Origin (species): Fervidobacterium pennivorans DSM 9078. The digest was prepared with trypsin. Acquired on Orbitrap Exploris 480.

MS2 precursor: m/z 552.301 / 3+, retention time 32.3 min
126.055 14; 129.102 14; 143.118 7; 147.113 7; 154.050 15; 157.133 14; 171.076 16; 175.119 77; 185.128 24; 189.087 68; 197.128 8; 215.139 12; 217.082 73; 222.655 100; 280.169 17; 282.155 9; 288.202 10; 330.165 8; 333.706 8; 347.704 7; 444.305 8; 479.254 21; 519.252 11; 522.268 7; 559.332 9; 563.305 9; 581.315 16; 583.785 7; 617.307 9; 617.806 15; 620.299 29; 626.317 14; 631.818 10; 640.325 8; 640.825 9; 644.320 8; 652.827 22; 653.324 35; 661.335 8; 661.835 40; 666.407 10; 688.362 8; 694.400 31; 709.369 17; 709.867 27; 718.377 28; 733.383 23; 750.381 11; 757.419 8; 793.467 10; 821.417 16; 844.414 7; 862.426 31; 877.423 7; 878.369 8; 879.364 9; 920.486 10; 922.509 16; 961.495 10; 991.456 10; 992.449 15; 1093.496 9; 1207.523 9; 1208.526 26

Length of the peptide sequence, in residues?
14 residues long.

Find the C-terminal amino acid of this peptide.
R, that is, arginine.

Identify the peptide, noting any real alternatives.
#1 RHVSTLVELTNTER [very strong, 99%]

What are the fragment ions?
m/z 175.119: y(1)
m/z 519.252: y(4)
m/z 620.299: y(5)
m/z 733.383: y(6)
m/z 862.426: y(7)
m/z 961.495: y(8)
m/z 581.315: b(5)
m/z 694.400: b(6)
m/z 347.704: b(6)^2+
m/z 793.467: b(7)
m/z 922.509: b(8)
m/z 844.414: y(7)-H2O
m/z 563.305: b(5)-H2O
m/z 282.155: b(5)-H2O^2+
m/z 666.407: a(6)